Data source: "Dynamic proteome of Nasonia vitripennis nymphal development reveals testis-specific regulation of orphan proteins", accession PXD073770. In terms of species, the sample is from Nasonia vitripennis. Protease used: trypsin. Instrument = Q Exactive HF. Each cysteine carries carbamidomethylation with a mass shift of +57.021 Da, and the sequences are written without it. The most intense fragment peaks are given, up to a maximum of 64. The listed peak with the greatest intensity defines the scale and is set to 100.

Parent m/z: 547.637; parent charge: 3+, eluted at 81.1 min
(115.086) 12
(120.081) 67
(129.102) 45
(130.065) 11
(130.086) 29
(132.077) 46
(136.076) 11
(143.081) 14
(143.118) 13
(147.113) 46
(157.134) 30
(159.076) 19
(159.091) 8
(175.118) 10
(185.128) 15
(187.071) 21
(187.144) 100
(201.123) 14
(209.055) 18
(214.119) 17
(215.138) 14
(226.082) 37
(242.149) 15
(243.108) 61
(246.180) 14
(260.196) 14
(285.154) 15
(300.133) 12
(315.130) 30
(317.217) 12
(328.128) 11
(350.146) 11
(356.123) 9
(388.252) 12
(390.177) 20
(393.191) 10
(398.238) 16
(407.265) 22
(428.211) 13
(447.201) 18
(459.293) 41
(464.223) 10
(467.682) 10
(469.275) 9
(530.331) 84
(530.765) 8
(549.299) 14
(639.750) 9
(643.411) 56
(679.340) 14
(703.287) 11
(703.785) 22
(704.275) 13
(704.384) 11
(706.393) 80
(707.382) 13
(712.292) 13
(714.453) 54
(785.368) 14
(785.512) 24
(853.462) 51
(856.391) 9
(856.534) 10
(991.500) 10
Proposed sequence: DAQLQSAAAAALAAAAVK
Chance of being right: 99%
Runners-up: -
Mods: none
Molecular formula: C70H121N21O24
Monoisotopic mass: 1639.8893 Da
Cleavages seen: 12 of 17
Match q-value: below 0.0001
Stretches of unproven order: D1-A2, Q5-A8
Identified fragments: 147.113 -> y1, 246.180 -> y2, 317.217 -> y3, 388.252 -> y4, 459.293 -> y5, 530.331 -> y6, 643.411 -> y7, 714.453 -> y8, 856.534 -> y10, 187.071 -> b2, 315.130 -> b3, 428.211 -> b4, 785.368 -> b8, 129.102 -> y1-H2O, 130.086 -> y1-NH3, 159.076 -> a2, 214.119 -> AAA internal, 242.149 -> AAV internal, 285.154 -> AAAA internal